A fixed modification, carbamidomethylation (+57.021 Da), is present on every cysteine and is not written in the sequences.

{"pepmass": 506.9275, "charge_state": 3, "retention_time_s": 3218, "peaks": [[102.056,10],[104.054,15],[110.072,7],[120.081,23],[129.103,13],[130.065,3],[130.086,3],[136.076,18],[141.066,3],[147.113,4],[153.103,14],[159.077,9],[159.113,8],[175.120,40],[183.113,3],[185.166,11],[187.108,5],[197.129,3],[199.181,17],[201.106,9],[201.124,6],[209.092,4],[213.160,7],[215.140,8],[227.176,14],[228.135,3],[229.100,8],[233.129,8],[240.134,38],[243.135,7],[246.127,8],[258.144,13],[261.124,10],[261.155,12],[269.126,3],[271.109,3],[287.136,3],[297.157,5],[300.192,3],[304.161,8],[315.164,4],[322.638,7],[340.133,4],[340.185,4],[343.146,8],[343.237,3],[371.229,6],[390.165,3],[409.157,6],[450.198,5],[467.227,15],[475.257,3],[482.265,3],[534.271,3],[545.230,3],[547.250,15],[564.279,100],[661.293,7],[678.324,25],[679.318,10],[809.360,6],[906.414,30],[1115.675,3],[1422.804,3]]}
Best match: ASVLLEPMNPYER (99%)
PTMs: none | Formula: C67H107N17O21S | Precursor error: +3.9 ppm | Share of listed intensity explained: 75% | Bond coverage: 10 of 12 | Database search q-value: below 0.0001 | Protein match: RNA-binding protein KhpB (khpB, A0AA87TFL8) | Residues: 181-193 | Observed mass: 1517.761 Da
Peak assignments: 102.056 (imm. E), 104.054 (imm. M), 136.076 (imm. Y), 141.066 (b2-H2O+), 159.077 (b2+), 159.113 (SV-CO internal), 175.120 (y1+), 185.166 (VL-CO internal), 187.108 (SV internal), 199.181 (LL-CO internal), 201.106 (PM-CO internal), 213.160 (VL internal), 215.140 (LE-CO internal), 227.176 (LL internal), 229.100 (PM internal), 233.129 (PY-CO internal), 240.134 (b3-H2O+), 243.135 (LE internal), 258.144 (b3+), 261.124 (PY internal), 287.136 (y2-NH3+), 300.192 (SVL internal), 304.161 (y2+), 340.185 (LEP internal), 343.146 (PMN internal), 343.237 (a4+), 371.229 (b4+), 390.165 (PYE internal), 450.198 (y3-NH3+), 467.227 (y3+), 547.250 (y4-NH3+), 564.279 (y4+), 661.293 (y5-NH3+), 678.324 (y5+), 809.360 (y6+), 906.414 (y7+)

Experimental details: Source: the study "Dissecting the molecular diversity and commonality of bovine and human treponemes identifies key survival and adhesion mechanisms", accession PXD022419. The sample: material: cell pellet. Protease used: trypsin. Source instrument: Q Exactive.